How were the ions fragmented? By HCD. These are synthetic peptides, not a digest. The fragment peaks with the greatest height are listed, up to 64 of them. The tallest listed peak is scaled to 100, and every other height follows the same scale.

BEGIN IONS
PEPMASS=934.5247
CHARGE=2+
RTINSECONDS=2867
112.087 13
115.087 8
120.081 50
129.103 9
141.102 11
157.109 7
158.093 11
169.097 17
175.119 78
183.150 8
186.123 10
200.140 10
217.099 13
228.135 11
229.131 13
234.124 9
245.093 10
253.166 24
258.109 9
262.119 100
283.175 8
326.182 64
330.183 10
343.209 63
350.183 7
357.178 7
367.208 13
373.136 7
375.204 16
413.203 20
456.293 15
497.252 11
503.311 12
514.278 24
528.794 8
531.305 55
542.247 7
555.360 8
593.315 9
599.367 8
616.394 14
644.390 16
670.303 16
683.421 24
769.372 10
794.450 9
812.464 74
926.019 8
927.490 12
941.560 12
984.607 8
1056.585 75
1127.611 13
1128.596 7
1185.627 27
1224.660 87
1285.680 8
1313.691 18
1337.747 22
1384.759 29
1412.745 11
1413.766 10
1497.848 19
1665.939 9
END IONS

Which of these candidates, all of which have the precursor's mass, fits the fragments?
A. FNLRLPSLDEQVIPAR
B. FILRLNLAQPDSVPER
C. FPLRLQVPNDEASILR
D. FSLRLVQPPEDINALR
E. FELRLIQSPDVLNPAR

(A)
Ion types: b and y; matched: 21 for A, 1 for B, 2 for C, 3 for D and 2 for E.

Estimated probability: 0.99
Ion assignments: y1 = 175.12, y3 = 343.21, y4 = 456.29, y5 = 555.36, y6 = 683.42, y7 = 812.46, y8 = 927.49, y10 = 1127.61, y11 = 1224.66, y12 = 1337.75, b2 = 262.12, b3 = 375.20, b4 = 531.31, b5 = 644.39, b8 = 941.56, b9 = 1056.59, b9^2 = 528.79, b10 = 1185.63, b10^2 = 593.32, b11 = 1313.69, b12 = 1412.75, y1-H2O = 157.11, y1-NH3 = 158.09, y2-NH3 = 229.13, y3-NH3 = 326.18, y7-H2O = 794.45, b2-NH3 = 245.09, b4-NH3 = 514.28, a2 = 234.12, a4 = 503.31, a5 = 616.39, a12 = 1384.76, precursor-NH3^2 = 926.02, int. PA-CO = 141.10, int. PA = 169.10, int. NL-CO = 200.14, int. NL = 228.14, int. EQ = 258.11, int. EQV = 357.18, int. DEQ = 373.14, int. PSLD = 413.20, int. PSLDE = 542.25, int. PSLDEQ = 670.30, R-NH3 immonium = 112.09, F immonium = 120.08